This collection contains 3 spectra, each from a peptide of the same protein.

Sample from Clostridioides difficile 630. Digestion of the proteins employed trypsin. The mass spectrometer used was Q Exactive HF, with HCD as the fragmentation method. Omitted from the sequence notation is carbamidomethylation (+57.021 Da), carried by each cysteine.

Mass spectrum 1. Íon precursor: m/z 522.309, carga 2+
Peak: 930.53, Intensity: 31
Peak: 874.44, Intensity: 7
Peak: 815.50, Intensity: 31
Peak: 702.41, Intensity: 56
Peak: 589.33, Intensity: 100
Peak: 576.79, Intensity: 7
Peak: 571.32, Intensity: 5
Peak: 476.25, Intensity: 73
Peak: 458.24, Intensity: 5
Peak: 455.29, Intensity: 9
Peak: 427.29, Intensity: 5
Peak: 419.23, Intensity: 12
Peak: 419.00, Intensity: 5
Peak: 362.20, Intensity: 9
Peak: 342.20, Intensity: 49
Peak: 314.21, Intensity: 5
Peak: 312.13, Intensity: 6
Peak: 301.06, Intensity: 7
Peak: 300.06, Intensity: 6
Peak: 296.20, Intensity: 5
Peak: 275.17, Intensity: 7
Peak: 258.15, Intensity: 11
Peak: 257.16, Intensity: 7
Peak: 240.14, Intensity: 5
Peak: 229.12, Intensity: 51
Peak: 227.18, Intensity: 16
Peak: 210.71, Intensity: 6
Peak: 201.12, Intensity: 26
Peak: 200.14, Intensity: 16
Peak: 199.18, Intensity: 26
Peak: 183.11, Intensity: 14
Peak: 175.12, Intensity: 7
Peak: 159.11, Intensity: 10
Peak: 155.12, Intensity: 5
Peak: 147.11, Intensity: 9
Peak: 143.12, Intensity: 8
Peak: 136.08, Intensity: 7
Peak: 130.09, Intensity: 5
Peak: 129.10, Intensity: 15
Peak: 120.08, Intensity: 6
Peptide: IDIILGGSQK - 99%
Fragment assignments:
y1-H2O	129.10
y1-NH3	130.09
y1	147.11
internal II-CO	199.18
a2	201.12
internal II	227.18
b2	229.12
y2-H2O	257.16
y2-NH3	258.15
y2	275.17
a3	314.21
b3	342.20
y3	362.20
y4	419.23
a4	427.29
b4	455.29
y5-H2O	458.24
y5	476.25
y6-H2O	571.32
y6	589.33
y7	702.41
y8	815.50
y9	930.53

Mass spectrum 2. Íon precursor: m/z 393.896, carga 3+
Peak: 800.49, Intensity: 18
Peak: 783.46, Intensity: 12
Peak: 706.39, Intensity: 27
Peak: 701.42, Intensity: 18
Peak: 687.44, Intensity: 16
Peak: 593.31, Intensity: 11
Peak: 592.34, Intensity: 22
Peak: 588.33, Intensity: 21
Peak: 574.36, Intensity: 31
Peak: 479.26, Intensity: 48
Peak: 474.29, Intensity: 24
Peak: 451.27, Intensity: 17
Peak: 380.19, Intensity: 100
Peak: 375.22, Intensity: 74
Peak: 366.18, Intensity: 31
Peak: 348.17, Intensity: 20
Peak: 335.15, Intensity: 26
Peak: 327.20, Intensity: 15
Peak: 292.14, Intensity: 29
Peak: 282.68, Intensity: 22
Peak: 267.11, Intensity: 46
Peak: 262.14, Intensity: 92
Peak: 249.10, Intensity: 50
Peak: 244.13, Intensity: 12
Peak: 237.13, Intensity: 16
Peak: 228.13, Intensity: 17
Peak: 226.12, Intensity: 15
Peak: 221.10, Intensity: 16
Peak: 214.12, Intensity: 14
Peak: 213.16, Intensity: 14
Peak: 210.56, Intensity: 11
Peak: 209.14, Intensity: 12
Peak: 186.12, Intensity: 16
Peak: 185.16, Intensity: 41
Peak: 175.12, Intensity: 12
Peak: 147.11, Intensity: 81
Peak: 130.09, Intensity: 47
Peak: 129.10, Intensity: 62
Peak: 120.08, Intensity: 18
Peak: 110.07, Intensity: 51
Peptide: IEHVLNVLDK - 99%
Fragment assignments:
H immonium	110.07
y1-H2O	129.10
y1-NH3	130.09
y1	147.11
internal VL-CO	185.16
internal NV-CO	186.12
internal HV-CO	209.14
internal VL	213.16
internal NV	214.12
internal LN	228.13
internal HV	237.13
y2-H2O	244.13
internal EH-H2O	249.10
y2	262.14
internal EH	267.11
internal VLN	327.20
internal EHV-H2O	348.17
internal EHV	366.18
y3	375.22
b3	380.19
b8-NH3++	451.27
y4	474.29
b4	479.26
y5	588.33
b5	592.34
y6	701.42
b6	706.39
y7-NH3	783.46
y7	800.49

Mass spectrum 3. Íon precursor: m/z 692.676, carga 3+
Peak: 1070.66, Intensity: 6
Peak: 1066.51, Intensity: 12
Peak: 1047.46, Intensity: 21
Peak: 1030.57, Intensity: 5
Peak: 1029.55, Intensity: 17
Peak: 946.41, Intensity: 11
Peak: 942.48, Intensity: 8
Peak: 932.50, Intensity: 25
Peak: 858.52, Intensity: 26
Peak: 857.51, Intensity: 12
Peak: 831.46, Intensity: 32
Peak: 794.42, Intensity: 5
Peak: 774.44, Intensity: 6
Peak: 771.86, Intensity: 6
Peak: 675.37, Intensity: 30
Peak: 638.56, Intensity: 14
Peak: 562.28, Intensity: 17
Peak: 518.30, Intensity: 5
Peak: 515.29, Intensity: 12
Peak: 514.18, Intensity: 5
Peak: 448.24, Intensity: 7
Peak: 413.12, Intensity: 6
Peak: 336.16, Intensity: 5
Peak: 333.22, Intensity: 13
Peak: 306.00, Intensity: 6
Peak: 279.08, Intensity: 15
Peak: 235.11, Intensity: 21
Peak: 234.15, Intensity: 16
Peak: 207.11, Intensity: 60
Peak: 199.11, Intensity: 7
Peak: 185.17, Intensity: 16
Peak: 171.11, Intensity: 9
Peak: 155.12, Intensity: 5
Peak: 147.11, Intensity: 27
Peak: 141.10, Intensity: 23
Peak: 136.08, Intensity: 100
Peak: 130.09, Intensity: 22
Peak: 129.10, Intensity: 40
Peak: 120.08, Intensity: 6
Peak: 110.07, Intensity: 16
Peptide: YATVVHCDTPTGVLNDVSK - 99%
Fragment assignments:
H immonium	110.07
y1-H2O	129.10
y1-NH3	130.09
Y immonium	136.08
y1	147.11
internal TP-CO	171.11
internal TP	199.11
a2	207.11
y2	234.15
b2	235.11
y3	333.22
b3	336.16
internal HCD	413.12
y4	448.24
y10++	515.29
y5	562.28
y6	675.37
y14++	771.86
y7	774.44
y8	831.46
y9	932.50
b8	946.41
b9	1047.46

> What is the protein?
Aminotransferase, alanine--glyoxylate transaminase (CD630_25320, Q182L9).

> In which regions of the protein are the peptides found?
YATVVHCDTPTGVLNDVSK (132-150), IDIILGGSQK (182-191), IEHVLNVLDK (349-358).

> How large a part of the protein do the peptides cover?
The sequence coverage is 39 of 380 residues, equal to 10%.